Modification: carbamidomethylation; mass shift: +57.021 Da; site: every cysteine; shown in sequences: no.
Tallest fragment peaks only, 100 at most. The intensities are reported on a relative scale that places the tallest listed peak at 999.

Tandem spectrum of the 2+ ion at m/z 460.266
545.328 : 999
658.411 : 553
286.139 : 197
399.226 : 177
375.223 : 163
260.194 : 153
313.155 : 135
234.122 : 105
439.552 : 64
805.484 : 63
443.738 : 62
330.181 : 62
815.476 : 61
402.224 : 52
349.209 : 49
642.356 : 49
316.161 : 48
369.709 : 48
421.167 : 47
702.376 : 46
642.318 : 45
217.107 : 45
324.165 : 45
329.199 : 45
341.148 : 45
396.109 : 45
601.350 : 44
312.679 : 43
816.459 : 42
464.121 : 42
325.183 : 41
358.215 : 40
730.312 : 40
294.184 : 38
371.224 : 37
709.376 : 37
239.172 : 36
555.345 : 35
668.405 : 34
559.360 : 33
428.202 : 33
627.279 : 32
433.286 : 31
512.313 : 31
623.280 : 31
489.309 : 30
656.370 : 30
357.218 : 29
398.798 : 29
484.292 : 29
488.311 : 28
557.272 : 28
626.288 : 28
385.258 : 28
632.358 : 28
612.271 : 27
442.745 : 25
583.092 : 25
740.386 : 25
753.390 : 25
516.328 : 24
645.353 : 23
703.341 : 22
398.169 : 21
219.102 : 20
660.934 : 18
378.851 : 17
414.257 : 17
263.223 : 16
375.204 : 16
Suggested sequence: NFIGIDIK
Confidence in the match: firm
Also possible: none
Monoisotopic mass: 918.5175 Da
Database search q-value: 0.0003
From protein: tRNA (guanine-N(7)-)-methyltransferase (trmB, A0A1M5GXB0)
Organism: Flavobacterium johnsoniae
Residues the ladder does not order: I7-K8
Ion assignments:
mz,ion
234.122,a2
260.194,y2
286.139,int. GID
357.218,y3-H2O
375.204,b3
375.223,y3
399.226,int. IGID
488.311,y4
545.328,y5
642.318,b6-H2O
658.411,y6
805.484,y7

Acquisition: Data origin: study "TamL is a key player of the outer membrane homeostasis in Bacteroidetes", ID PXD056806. Species sampled: Flavobacterium johnsoniae. Sample details: medium: CYE medium. Proteins were cut into peptides with trypsin. Data were collected on timsTOF Pro.